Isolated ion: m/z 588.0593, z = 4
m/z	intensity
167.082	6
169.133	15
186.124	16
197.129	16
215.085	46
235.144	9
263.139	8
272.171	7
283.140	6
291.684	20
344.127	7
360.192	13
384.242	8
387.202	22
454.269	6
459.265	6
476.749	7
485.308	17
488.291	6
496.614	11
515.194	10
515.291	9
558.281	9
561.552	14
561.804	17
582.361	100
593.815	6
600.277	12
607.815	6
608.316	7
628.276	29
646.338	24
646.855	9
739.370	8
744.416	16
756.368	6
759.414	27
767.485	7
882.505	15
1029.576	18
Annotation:
ion	m/z
y(4)	485.308
y(5) +P	582.361
y(5)^2	291.684
y(7)^2 +GK	384.242
y(8) +D	882.505
y(9) +F	1029.576
y(9)^2	515.291
y(13)^2	744.416
y(13)^3	496.614
internal PVY	360.192
Candidate: (ac)-MM(ox)ENGIKPVYVFDGKPPQLK
Assignment confidence: low, 45%
Alternative assignments: (ac)-M(ox)MENGIKPVYVFDGKPPQLK, low, 45%
Protein: Flap endonuclease 1 (FEN1, P39748); Precursor neutral mass: 2348.208 Da

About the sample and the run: The specimen is from Homo sapiens. Sample conditions: run type: fraction series; strain: Hep3B; material: cells; health: hepatocellular carcinoma; method: Q Exactive, data-dependent LC-MS/MS; fraction: fraction 13. Fragment ions were generated by HCD.